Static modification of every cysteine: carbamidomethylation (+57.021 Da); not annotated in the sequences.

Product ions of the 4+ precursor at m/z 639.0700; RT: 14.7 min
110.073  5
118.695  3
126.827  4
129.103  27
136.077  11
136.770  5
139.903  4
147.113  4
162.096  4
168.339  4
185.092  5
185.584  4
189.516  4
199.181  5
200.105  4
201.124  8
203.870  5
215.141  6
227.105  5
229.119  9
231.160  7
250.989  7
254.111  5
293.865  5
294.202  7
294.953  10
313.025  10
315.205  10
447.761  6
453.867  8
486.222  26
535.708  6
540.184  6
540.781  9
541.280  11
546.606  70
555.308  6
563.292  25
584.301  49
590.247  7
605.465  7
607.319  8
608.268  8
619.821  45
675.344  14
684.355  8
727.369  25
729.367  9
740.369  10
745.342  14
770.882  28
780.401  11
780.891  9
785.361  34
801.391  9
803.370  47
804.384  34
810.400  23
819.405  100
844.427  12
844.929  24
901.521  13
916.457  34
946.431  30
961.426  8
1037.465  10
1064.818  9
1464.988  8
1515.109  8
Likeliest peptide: LSHSQSYLPSSQASPSRPSQGHSK (prob. 90%)
Modifications: none | Theoretical neutral mass: 2552.2368 Da | Precursor error: +5.5 ppm | Intensity explained: 56% | Source protein: YLP motif-containing protein 1 (YLPM1, P49750) | Species: Homo sapiens | Residues whose order the peaks leave open: L1-S2, H3-Y7, S11-Q12, P15-R17, P18-S23
Labelled peaks: 110.073 [Imm-H], 129.103 [y1-H2O], 136.077 [Imm-Y], 147.113 [y1], 185.092 [internal-PS], 200.105 [internal-QA], 201.124 [b2], 540.781 [y10²⁺], 541.280 [y10²⁺ M+1], 546.606 [y16³⁺], 584.301 [y11²⁺], 619.821 [y12²⁺], 675.344 [y13-NH3²⁺], 727.369 [y14²⁺], 740.369 [y7], 770.882 [y15²⁺], 785.361 [b7-H2O], 803.370 [b7], 810.400 [y16-H2O²⁺], 819.405 [y16²⁺], 916.457 [b8]

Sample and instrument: Sample source (organism): Homo sapiens. Fragmented by HCD.